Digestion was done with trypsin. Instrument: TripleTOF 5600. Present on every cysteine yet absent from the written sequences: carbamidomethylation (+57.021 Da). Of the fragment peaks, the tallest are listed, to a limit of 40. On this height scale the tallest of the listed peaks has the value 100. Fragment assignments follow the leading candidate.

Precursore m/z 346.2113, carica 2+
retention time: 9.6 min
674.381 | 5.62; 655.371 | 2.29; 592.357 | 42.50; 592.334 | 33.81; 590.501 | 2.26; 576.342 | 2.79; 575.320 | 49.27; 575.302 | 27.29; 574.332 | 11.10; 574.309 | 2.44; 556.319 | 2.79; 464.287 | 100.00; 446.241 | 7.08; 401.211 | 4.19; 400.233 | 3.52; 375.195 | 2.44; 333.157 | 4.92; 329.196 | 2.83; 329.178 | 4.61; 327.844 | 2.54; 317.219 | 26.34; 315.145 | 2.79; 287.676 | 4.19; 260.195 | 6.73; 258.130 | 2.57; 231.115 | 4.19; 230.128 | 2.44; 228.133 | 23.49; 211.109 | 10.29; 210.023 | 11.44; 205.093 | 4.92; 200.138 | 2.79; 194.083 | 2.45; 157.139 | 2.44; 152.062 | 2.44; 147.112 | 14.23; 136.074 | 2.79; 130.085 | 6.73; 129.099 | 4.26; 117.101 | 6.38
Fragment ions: 147.112 y1+, 260.195 y2+, 317.219 y3+, 464.287 y4+, 592.357 y6+, 228.133 b3+, 130.085 y1-NH3+, 575.320 y6-NH3+, 200.138 a3+, 333.157 int. AGFG
First choice: VAGFGLK
ID confidence: 0.95
Next best: none close
Mods: none; Formula: C33H54N8O8; Theoretical neutral mass: 690.4065 Da; Precursor error: +2.3 ppm; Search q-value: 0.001; Order taken from the database: A2-G3